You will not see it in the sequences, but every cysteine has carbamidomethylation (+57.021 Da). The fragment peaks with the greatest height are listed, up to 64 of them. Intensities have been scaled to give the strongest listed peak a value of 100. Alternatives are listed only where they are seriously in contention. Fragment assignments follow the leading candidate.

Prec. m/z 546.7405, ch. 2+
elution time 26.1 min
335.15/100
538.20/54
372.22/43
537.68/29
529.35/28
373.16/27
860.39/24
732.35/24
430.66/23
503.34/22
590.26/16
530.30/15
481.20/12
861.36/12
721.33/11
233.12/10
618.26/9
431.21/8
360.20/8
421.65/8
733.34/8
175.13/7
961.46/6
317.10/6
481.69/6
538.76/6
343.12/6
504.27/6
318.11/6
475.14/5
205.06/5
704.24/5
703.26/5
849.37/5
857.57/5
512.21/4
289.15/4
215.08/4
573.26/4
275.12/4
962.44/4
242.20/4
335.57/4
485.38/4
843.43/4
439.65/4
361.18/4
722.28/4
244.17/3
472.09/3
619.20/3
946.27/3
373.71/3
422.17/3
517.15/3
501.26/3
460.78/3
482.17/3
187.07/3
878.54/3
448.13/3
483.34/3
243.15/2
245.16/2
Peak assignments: 372.22 = y4 | 537.68 = parent-H2O++ | 860.39 = y8 | 732.35 = y7 | 430.66 = y8++ | 503.34 = y5 | 590.26 = b5 | 481.20 = y9++ | 861.36 = y8 M+1 | 721.33 = b6 | 233.12 = b2 | 618.26 = y6 | 733.34 = y7 M+1 | 961.46 = y9 | 343.12 = b3-H2O | 504.27 = y5 M+1 | 475.14 = b4 | 205.06 = a2 | 704.24 = b6-NH3 | 703.26 = b6-H2O | 215.08 = b2-H2O | 573.26 = b5-NH3 | 275.12 = y3 | 962.44 = y9 M+1 | 843.43 = y8-NH3 | 361.18 = b3 | 722.28 = b6 M+1 | 619.20 = y6 M+1
Candidate peptides:
* MTQNDMPGAK [0.99]
PTMs: none
Chemical formula: C43H73N13O16S2
Calculated mass: 1091.4740 Da
Precursor error: -6.9 ppm
Share of listed intensity explained: 47%
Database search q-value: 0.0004
Taxon: Prymnesium parvum
Observed mass: 1091.466 Da
Residues whose order the peaks leave open: G8-K10

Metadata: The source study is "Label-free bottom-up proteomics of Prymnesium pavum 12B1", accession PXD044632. The sample material stems from Prymnesium parvum. Protease: trypsin. Fragmentation was carried out by CID, with Orbitrap Fusion as the instrument. Fragment masses are of low resolution, good to about 0.5 m/z.